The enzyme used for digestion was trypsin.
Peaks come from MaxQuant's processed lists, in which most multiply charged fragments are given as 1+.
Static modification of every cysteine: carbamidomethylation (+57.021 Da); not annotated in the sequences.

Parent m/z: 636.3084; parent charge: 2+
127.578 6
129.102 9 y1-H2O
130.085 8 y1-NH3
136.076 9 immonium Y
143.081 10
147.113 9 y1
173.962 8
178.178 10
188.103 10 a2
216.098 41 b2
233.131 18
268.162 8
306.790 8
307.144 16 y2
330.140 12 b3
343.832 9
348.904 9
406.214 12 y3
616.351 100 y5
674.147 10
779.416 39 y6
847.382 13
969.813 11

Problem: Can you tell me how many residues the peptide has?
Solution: 10 residues.

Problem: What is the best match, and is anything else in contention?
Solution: NTNYYPIVCK
Chance of being right: 99%

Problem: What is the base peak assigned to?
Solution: m/z 616.351 is due to y5, that is, the last 5 residues (PIVCK), charge 1+.

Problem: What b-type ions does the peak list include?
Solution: b2 and b3.